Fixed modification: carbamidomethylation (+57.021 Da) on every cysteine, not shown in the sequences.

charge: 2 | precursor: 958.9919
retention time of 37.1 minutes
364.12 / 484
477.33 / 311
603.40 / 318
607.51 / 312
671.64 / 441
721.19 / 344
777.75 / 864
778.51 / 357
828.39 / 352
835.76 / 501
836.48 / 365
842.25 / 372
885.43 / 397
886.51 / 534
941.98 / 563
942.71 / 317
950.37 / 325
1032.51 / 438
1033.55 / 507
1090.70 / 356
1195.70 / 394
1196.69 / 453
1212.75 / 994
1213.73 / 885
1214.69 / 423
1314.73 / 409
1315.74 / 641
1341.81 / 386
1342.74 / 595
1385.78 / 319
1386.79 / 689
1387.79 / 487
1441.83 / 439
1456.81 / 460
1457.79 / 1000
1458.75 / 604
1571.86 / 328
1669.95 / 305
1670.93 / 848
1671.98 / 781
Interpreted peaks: 603.40 y6 | 828.39 y8 | 885.43 y9 | 1212.75 y12 | 1341.81 y13 | 671.64 y13²⁺ | 721.19 y14²⁺ | 777.75 y15²⁺ | 842.25 y16²⁺ | 364.12 b3 | 477.33 b4 | 1032.51 b9 | 1314.73 b12 | 1385.78 b13 | 1456.81 b14 | 1669.95 b16 | 950.37 p-H2O²⁺ | 1213.73 y12 13C
Best hit: SFEIVEGNRGPQAANVTK (0.99)
PTMs: none | Elemental formula: C82H133N25O28 | Calculated mass: 1915.9752 Da | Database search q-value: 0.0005 | Source protein: Cold shock protein CspB (cspB, P32081) | Protein positions: 48-65

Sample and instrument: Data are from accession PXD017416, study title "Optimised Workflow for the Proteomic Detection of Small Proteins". The sample is from Bacillus subtilis subsp. subtilis str. 168. Experimental condition: strain: 168 trp+; material: cells (intracellular proteins); extract: Lys-C digest; method: LTQ Orbitrap Elite, CID. Fragmentation method: CID. Expect fragment mass errors of up to 0.5 m/z.